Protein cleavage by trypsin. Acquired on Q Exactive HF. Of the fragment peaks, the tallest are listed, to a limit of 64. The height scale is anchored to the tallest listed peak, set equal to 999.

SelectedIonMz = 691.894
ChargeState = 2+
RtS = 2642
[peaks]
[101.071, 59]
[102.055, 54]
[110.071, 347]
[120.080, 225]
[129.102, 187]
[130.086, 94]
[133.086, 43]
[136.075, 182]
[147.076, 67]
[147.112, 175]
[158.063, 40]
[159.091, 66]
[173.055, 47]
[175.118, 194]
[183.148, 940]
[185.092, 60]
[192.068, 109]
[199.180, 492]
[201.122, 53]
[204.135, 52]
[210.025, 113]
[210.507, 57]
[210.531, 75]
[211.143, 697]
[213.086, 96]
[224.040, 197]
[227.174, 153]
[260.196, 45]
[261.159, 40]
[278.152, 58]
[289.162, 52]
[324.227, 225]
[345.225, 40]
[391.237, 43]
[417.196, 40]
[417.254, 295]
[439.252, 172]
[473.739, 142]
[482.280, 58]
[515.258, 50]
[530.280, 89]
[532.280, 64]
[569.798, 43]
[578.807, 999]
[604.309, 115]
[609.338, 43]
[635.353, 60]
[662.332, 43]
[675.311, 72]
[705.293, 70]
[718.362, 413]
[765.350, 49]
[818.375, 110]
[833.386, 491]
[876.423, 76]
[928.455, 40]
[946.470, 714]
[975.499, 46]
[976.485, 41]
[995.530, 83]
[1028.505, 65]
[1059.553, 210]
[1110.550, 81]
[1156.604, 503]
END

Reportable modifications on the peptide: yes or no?
No, none to report.

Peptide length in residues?
Residue count: 11.

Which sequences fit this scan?
ILPIIDWDNRK
How sure: 99%

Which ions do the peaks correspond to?
- y1-H2O, 129.102
- y1-NH3, 130.086
- y1, 147.112
- imm. W, 159.091
- int. LP-CO, 183.148
- a2, 199.180
- int. LP, 211.143
- b2, 227.174
- b3, 324.227
- y6++, 417.196
- y3, 417.254
- int. PIID, 439.252
- y7++, 473.739
- y4-NH3, 515.258
- y8++, 530.280
- y4, 532.280
- y9-H2O++, 569.798
- y9++, 578.807
- y10++, 635.353
- y5, 718.362
- y6, 833.386
- y7-H2O, 928.455
- y7, 946.470
- y8, 1059.553
- y9, 1156.604

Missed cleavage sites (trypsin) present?
The missed-cleavage count is 1, with no cut after R10.

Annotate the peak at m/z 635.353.
It is y10++ at m/z 635.353: the last 10 residues (LPIIDWDNRK), charge 2+.